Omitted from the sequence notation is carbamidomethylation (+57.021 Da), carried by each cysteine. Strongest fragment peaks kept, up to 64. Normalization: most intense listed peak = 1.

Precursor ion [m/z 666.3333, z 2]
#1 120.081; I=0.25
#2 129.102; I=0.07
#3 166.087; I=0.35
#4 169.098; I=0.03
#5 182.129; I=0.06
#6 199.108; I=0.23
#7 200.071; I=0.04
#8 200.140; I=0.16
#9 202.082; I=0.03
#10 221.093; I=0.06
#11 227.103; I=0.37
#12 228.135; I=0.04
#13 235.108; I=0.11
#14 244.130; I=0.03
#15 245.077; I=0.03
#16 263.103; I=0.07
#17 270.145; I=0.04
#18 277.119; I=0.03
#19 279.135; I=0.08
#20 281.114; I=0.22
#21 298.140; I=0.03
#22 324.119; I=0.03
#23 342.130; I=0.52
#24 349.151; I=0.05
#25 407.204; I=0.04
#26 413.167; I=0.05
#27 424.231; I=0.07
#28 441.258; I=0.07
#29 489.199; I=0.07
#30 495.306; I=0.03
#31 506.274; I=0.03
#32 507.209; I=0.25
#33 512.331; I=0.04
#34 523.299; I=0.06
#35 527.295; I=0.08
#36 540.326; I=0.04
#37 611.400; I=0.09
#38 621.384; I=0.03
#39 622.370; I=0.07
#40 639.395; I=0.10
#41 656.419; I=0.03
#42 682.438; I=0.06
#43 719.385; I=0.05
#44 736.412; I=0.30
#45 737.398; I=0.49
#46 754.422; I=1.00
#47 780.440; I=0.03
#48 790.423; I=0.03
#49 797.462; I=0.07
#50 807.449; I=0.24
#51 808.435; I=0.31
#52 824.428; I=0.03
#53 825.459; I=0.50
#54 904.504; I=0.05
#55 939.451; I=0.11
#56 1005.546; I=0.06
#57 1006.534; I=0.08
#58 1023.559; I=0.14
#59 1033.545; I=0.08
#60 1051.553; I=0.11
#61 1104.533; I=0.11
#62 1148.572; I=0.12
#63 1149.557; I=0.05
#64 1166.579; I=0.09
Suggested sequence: QVGRVVDAPEDF
Certainty: 0.99
Modified residues: none | Calculated monoisotopic mass: 1330.6517 Da | Precursor error: +0.2 ppm | Matched intensity: 85% | Cleavages seen: 8 of 11 | Organism: Caenorhabditis elegans | Precursor neutral mass: 1330.652 Da | Residues the ladder does not order: Q1-V2, G3-R4, P9-E10
Ions assigned: F immonium 120.08, y1+ 166.09, int(AP) 169.10, int(PE-CO) 199.11, a2+ 200.14, int(PE) 227.10, b2+ 228.14, int(ED) 245.08, y2-H2O+ 263.10, y2+ 281.11, int(APE) 298.14, int(PED-H2O) 324.12, int(PED) 342.13, int(DAPE) 413.17, b4-NH3+ 424.23, b4+ 441.26, y4-H2O+ 489.20, y4+ 507.21, a5+ 512.33, b5-NH3+ 523.30, b5+ 540.33, a6+ 611.40, b6-H2O+ 621.38, b6-NH3+ 622.37, b6+ 639.40, b7-H2O+ 736.41, b7-NH3+ 737.40, b7+ 754.42, a8+ 797.46, b8-H2O+ 807.45, b8-NH3+ 808.44, b8+ 825.46, b9-H2O+ 904.50, a10+ 1023.56, b10-H2O+ 1033.55, b10+ 1051.55, y10+ 1104.53, b11-H2O+ 1148.57, b11-NH3+ 1149.56, b11+ 1166.58

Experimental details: The origin of the sample is Caenorhabditis elegans. Recorded for this sample: strain: syp-4::ha(ie29); gfp::cosa-1(meIs8); genotype: HA-tagged SYP-4, GFP-tagged COSA-1; material: meiotic nuclei from germline; time: young adult (48 hours after L1); medium: peptone-enriched nematode growth medium with E. coli OP50; treatment: bait: anti-HA antibody (SYP-4::HA); extract: anti-HA immunoprecipitation, in-gel digestion. Digestion enzyme: chymotrypsin.